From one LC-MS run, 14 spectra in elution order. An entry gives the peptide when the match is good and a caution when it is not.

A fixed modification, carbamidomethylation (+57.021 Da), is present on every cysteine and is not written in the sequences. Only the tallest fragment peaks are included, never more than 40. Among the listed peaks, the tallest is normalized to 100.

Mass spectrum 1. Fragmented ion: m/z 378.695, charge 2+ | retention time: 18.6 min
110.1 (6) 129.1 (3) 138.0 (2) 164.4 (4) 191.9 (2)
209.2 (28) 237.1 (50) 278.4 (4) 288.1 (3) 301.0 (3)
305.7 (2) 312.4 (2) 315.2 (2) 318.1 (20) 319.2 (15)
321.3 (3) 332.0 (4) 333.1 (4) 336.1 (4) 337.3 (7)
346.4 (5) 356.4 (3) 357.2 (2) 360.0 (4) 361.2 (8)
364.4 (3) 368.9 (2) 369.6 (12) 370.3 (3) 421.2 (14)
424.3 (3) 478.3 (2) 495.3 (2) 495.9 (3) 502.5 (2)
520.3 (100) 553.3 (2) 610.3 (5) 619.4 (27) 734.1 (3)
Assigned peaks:
129.1: y1-H2O
209.2: a2
237.1: b2
318.1: b3-H2O
336.1: b3
369.6: p-H2O++
421.2: y4
520.3: y5
553.3: b5
610.3: b6
619.4: y6
Best candidate: HVVGCGK (prob. 0.99)

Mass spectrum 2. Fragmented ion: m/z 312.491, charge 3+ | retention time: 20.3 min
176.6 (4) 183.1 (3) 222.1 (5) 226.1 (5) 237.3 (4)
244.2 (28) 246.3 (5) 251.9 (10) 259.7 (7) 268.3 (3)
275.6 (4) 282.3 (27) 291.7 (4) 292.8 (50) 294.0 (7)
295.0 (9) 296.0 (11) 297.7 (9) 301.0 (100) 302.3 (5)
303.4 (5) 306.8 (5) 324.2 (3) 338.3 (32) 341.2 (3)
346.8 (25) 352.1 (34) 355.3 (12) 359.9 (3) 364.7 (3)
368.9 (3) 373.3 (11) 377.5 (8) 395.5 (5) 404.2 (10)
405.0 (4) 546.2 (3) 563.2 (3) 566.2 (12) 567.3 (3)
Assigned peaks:
237.3: b2
244.2: y2
282.3: b5++
292.8: y5++
324.2: a3
346.8: b6++
352.1: b3
355.3: y3-H2O
373.3: y3
563.2: b5
Best candidate: VHDPNEPK (prob. 0.98)

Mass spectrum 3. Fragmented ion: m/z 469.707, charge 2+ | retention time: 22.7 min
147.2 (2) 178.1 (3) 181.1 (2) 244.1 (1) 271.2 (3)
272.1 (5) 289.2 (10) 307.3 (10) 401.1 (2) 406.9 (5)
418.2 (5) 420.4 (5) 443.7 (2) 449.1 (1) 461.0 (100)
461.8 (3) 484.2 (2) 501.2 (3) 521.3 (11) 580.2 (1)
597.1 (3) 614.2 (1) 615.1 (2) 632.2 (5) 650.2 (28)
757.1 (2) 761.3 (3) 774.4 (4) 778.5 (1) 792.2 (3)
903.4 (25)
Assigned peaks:
147.2: y1
271.2: b2-H2O
272.1: b2-NH3
289.2: b2
307.3: y2
401.1: b3-NH3
418.2: b3
420.4: y3
461.0: p-H2O++
501.2: b4-H2O
521.3: y4
650.2: y5
761.3: y6-NH3
774.4: b6-H2O
792.2: b6
Best candidate: CQETLCK (prob. 0.99)

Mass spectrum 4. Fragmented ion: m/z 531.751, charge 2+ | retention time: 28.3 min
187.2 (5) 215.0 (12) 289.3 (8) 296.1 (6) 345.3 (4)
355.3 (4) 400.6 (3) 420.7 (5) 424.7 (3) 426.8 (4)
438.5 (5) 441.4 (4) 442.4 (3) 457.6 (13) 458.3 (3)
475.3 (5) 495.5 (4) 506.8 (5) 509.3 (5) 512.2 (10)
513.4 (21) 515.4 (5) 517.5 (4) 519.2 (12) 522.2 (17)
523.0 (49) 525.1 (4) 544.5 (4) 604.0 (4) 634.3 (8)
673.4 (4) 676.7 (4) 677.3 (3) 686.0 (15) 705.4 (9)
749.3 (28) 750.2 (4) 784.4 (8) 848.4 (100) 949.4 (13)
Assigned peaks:
187.2: a2
215.0: b2
424.7: y7++
475.3: y8++
519.2: y4
523.0: p-H2O++
634.3: y5
673.4: b6
749.3: y6
750.2: y6 iso1
784.4: b7-H2O
848.4: y7
949.4: y8
Best candidate: ITVDDEENK (prob. 0.99)

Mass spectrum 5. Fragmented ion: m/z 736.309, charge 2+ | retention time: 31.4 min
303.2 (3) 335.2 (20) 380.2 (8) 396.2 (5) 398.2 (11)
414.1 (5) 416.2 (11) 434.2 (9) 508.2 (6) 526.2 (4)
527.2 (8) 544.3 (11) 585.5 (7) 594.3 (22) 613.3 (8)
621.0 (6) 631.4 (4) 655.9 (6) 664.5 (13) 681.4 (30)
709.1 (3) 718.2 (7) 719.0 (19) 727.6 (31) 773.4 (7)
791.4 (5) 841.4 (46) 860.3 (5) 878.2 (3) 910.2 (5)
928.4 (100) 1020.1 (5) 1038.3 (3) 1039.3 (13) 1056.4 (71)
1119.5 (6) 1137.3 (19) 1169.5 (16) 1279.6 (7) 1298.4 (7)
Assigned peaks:
303.2: b4
335.2: y2
398.2: b5-H2O
416.2: b5 or y3-H2O
434.2: y3
526.2: b6-H2O
527.2: b6-NH3
544.3: b6
585.5: y9++
594.3: y4
613.3: b7-H2O
621.0: y10++
631.4: b7
664.5: y11++
681.4: y5
727.6: p-H2O++
773.4: b8-H2O
791.4: b8
841.4: y6
860.3: b9-H2O
928.4: y7
1056.4: y8
1119.5: b11-H2O
1137.3: b11
1169.5: y9
1279.6: b12-H2O
Best candidate: GSSALQSCSCVCR (prob. 0.99)

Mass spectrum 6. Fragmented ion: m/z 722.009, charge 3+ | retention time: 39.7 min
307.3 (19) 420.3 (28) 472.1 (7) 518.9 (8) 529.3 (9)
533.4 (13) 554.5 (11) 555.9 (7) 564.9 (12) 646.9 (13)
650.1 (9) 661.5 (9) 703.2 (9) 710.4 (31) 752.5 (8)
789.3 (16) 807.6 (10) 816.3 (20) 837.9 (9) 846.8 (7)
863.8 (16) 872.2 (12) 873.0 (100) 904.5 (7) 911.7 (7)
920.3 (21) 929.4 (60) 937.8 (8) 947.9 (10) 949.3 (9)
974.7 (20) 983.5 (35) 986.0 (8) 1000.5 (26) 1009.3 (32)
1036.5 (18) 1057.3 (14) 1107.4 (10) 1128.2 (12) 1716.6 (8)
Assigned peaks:
307.3: y2
420.3: y3
472.1: b5
518.9: y8++
529.3: b6 or b12++
533.4: y4
554.5: y9++
555.9: b13-H2O++
564.9: b13++
646.9: y11++
661.5: y5
710.4: y12++
752.5: b16++ or y13-H2O++
789.3: y6
807.6: b17-H2O++
816.3: b17++
837.9: y16-H2O++
846.8: y16++
863.8: b18-H2O++
873.0: b18++
904.5: y17++
920.3: b19-H2O++
929.4: b11 or b19++
947.9: y18++
949.3: y7
974.7: y19-H2O++
983.5: y19++
1000.5: b20-H2O++
1009.3: b20++
1036.5: y8
1057.3: b12
1107.4: y9
Best candidate: VVASDGGGTQGQASCQQILCK (prob. 0.99)

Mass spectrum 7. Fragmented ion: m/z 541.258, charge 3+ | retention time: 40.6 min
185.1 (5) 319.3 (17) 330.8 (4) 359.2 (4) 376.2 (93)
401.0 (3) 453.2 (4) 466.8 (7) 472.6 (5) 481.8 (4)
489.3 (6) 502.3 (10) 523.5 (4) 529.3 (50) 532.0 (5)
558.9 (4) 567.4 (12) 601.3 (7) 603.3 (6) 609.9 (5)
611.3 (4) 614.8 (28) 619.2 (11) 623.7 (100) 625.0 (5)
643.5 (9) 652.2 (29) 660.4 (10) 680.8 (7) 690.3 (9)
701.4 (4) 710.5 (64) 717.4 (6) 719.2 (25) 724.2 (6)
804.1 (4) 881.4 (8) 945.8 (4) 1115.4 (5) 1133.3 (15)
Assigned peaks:
185.1: b2
319.3: y3
330.8: y8++
376.2: y4
453.2: b9++
466.8: y11++
481.8: b10++
489.3: y5
502.3: y12++
567.4: b13++
601.3: b6-H2O
603.3: y7
611.3: y14++
614.8: b14-H2O++
619.2: b6
623.7: b14++
643.5: b15-H2O++
652.2: b15++
660.4: y8
680.8: b16++
690.3: b7
710.5: y16-H2O++
717.4: y9
719.2: y16++
1115.4: b13-H2O
Best candidate: AISESMANTGGGGLGGSR (prob. 0.99)

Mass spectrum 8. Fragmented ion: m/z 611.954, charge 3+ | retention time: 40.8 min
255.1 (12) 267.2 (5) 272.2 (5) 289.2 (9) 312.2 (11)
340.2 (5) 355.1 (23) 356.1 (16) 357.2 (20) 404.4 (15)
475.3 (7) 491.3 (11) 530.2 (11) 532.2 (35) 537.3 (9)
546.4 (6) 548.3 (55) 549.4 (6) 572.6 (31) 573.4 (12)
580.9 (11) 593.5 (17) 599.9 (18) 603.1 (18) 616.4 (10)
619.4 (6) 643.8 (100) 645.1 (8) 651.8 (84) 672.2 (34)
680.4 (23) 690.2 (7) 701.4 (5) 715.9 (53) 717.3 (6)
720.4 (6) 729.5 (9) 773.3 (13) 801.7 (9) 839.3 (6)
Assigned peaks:
532.2: y9++
580.9: y10++
603.1: y5
616.4: b10++
645.1: y11++ or b11++
717.3: y6
Best candidate: [+42.0106]-MFPQQPVCSNGSRQR (prob. 0.65); alternatively SSNIENM[+15.9949]PDELLAAADK (prob. 0.05)
The fragments do not clearly separate these candidates.

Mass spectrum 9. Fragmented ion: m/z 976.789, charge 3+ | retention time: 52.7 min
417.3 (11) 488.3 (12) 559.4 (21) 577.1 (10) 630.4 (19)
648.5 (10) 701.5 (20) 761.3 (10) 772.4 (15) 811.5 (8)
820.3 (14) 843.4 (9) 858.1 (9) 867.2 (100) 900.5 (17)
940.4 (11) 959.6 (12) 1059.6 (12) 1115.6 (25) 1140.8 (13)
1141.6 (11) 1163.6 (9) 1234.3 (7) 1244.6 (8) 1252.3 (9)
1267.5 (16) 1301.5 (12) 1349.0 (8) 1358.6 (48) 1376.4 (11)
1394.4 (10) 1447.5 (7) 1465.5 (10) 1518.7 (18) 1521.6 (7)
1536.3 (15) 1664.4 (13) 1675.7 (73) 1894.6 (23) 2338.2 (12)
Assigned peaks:
630.4: y6-H2O
648.5: y6
811.5: y7
940.4: y8
1059.6: b25++
1140.8: b26++
1244.6: b15-NH3
1267.5: b29++
1349.0: b30++
1518.7: b18
1521.6: y15-H2O
2338.2: b27
Best candidate: RSGYGPGSGSAAAAAAGEGGEGGIEYGPVYGR (prob. 0.60)

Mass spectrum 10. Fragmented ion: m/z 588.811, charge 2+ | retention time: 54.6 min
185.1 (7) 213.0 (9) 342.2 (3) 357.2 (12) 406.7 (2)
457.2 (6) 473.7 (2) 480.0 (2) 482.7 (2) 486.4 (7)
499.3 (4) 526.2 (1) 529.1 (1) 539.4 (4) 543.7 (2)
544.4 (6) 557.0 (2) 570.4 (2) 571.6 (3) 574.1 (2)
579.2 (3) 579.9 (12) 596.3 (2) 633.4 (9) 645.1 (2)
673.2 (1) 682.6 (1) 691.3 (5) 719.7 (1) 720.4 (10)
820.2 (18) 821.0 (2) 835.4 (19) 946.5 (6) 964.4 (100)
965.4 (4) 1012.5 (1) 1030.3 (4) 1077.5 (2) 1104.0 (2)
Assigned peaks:
185.1: a2
213.0: b2
342.2: b3
357.2: y3
457.2: b4
473.7: y8-H2O++
482.7: y8++
486.4: y4
526.2: b5-H2O
539.4: y9++
544.4: b5
579.9: p-H2O++
633.4: y5
691.3: b6
720.4: y6
820.2: b7
835.4: y7
946.5: y8-H2O
964.4: y8
965.4: y8 iso1
1012.5: b9-H2O
1030.3: b9
Best candidate: VIEDSFEPLK (prob. 0.99)

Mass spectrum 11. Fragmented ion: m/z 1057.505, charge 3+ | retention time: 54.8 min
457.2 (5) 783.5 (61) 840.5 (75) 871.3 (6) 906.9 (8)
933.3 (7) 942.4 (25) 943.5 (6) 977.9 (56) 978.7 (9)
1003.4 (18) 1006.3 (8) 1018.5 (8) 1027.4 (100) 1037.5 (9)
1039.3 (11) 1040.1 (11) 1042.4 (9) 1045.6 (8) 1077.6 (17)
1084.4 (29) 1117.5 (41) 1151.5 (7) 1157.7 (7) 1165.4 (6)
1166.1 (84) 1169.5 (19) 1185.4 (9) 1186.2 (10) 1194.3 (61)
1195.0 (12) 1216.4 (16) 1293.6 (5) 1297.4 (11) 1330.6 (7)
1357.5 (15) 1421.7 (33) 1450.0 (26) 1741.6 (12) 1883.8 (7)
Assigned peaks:
457.2: y4
783.5: y7
840.5: y8
871.3: b20++
906.9: b21++
933.3: b22-H2O++
942.4: b22++
977.9: b23++
1003.4: y9
1006.3: b11
1018.5: b24-H2O++
1027.4: b24++
1042.4: y10-H2O
1084.4: b26++
1117.5: y11
1151.5: b12-H2O
1166.1: b27++
1169.5: b12
1185.4: b28-H2O++
1194.3: b28++
1216.4: y12
1293.6: b30++
1297.4: b14
1357.5: b31++
1421.7: b32++
1450.0: b33++
1741.6: b20
1883.8: b22
Best candidate: QQGPGQQGPAGYGASGSAAAAAAVGGYGPTQQGPR (prob. 0.90)

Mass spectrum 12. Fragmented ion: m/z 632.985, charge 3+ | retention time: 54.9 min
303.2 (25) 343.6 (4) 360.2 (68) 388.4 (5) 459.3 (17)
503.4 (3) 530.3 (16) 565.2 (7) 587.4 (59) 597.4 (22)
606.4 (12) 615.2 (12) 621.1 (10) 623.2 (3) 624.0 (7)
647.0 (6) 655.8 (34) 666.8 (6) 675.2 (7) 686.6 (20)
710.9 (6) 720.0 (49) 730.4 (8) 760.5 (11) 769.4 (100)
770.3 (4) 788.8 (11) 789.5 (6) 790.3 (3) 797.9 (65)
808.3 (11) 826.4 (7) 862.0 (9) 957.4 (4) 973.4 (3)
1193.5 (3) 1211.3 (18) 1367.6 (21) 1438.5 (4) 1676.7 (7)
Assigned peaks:
303.2: y3
343.6: y8++
360.2: y4
459.3: y5
530.3: y6
565.2: b6
587.4: y7
597.4: b14-H2O++
606.4: b14++
647.0: b15-H2O++
655.8: b15++
666.8: y16++
675.2: b16-H2O++
686.6: y8
710.9: b17-H2O++
720.0: b17++
760.5: b18-H2O++
769.4: b18++
788.8: b19-H2O++
797.9: b19++
808.3: b9
862.0: b21++
1193.5: b14-H2O
1211.3: b14
1367.6: b16
1438.5: b17
1676.7: y20
Best candidate: GYGSSLGSVSASSAVGAVGGAR (prob. 0.90)

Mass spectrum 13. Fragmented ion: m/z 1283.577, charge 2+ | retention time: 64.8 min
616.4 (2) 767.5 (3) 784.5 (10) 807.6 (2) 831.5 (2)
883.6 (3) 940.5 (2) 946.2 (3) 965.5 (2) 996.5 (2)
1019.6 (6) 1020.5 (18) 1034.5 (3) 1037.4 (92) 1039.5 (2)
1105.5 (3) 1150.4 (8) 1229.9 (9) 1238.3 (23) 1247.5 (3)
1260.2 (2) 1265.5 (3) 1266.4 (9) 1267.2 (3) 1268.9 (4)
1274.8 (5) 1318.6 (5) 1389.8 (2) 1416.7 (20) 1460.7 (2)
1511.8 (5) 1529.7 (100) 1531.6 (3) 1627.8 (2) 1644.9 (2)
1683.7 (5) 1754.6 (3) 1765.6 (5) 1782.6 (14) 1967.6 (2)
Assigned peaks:
767.5: y7-NH3
784.5: y7
883.6: y8
996.5: y9
1020.5: b8-NH3 or y17++
1037.4: b8
1150.4: b9
1247.5: b10
1274.8: p-H2O++
1416.7: y12
1511.8: y13-H2O
1529.7: y13
1627.8: y14-NH3
1644.9: y14
1683.7: b13
1765.6: b14-NH3
1782.6: b14
Best candidate: CRNPAYCDIPCYLVPASPCPR (prob. 0.99)

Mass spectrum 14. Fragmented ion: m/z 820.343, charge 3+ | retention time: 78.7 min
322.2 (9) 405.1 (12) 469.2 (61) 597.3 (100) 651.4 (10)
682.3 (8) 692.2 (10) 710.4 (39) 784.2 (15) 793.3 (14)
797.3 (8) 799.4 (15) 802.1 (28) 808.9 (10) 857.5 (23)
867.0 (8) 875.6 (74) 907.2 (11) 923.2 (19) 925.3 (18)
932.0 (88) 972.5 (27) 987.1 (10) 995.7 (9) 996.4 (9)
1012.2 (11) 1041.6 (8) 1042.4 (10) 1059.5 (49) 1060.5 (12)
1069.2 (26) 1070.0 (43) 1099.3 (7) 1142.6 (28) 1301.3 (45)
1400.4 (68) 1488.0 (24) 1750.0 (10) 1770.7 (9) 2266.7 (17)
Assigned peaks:
322.2: y2
469.2: y3
597.3: y4
651.4: b12++
682.3: b6
710.4: y5
797.3: b7
802.1: b15++
857.5: y6
875.6: b16++
907.2: b8-H2O
923.2: b17-H2O++
925.3: b8
932.0: b17++
972.5: y7
987.1: b18-H2O++
996.4: b18++
1012.2: b9
1041.6: y8-H2O
1042.4: y8-NH3
1059.5: y8
1060.5: y8 iso1
1069.2: b19++
1099.3: b10
1301.3: b12
1400.4: b13
Best candidate: TNGFM[+15.9949]DDQSSSDVSDFLQFM[+15.9949]R (prob. 0.99)

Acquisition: organism=Nephila pilipes. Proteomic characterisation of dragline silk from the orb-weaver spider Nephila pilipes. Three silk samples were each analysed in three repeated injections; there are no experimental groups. Sample conditions: material: dragline silk. The digestion used trypsin. Mass spectrometer: LTQ Orbitrap. The fragment scans are low resolution (about ±0.5 m/z).